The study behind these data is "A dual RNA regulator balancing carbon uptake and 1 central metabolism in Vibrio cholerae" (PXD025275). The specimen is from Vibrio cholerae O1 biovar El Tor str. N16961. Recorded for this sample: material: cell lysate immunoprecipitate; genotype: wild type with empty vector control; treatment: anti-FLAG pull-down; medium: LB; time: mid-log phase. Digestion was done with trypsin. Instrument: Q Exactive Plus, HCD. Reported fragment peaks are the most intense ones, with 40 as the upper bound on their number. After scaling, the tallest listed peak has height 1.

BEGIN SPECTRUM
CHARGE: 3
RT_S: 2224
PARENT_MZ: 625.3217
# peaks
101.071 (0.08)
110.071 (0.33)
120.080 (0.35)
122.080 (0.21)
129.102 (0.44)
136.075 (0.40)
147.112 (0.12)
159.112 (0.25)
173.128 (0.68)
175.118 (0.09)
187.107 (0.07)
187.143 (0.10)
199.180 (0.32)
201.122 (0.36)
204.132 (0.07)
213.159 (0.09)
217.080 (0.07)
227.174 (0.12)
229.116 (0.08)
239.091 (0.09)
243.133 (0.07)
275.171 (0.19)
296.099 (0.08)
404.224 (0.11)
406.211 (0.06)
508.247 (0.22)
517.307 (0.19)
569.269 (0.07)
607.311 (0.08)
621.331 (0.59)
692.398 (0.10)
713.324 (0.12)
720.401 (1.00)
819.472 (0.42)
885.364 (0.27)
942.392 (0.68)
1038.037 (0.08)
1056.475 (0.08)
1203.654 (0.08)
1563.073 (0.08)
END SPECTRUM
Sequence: HGIEALVVIGGDGSYMGAK
How sure: secure, 99%
Close rivals: none found
PTMs: none
Formula: C82H132N22O26S
Calculated monoisotopic mass: 1872.9404 Da
Intensity explained: 61%
Bonds covered: 11 of 18
From protein: ATP-dependent 6-phosphofructokinase (pfkA, Q9KNP2)
Protein positions: 93-111
Taxon: Vibrio cholerae
Measured neutral mass: 1872.943 Da
Order not shown by the fragments: H1-A5, G11-D12, G13-S14, G17-A18
Peaks accounted for: imm(H) at 110.07, y1-H2O at 129.10, imm(Y) at 136.08, y1 at 147.11, y2-NH3 at 201.12, internal-LV at 213.16, internal-IE at 243.13, y3 at 275.17, y4 at 406.21, b5 at 508.25, y5 at 569.27, b6 at 621.33, y7 at 713.32, b7 at 720.40, b8 at 819.47, y9 at 885.36, y10 at 942.39